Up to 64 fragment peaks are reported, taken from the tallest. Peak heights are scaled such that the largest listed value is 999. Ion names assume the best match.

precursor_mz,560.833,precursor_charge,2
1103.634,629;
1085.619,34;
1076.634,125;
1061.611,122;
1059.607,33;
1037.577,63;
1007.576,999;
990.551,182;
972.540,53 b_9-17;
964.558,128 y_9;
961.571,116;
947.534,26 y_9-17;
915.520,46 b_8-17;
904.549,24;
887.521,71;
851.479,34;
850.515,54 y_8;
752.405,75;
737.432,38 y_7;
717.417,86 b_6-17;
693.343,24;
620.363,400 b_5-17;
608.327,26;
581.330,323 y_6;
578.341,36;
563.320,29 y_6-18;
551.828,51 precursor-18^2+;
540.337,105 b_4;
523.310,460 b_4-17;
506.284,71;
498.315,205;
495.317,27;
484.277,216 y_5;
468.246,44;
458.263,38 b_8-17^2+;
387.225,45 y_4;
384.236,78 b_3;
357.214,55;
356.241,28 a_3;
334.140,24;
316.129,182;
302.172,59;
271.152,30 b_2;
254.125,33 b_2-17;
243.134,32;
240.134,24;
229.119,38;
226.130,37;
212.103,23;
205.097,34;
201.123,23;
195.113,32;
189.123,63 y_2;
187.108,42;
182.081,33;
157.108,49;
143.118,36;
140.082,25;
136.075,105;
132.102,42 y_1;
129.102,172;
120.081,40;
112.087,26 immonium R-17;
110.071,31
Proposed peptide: RNLRPPPTGL (99%)
Modifications: none | Intensity explained: 37% | Cleavages seen: 8 of 9 | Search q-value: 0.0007 | From protein: Nematode Specific Peptide family (nsph-2, Q94401) | Protein positions: 163-172 | Taxon: Caenorhabditis elegans | Precursor neutral mass: 1119.651 Da

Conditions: Organism: Caenorhabditis elegans. Sample details: strain: syp-4::ha(ie29); gfp::cosa-1(meIs8); genotype: HA-tagged SYP-4, GFP-tagged COSA-1; material: meiotic nuclei from germline; time: young adult (48 hours after L1); medium: peptone-enriched nematode growth medium with E. coli OP50; treatment: bait: anti-HA antibody (SYP-4::HA); extract: anti-HA immunoprecipitation, in-gel digestion. Proteolytic enzyme: chymotrypsin.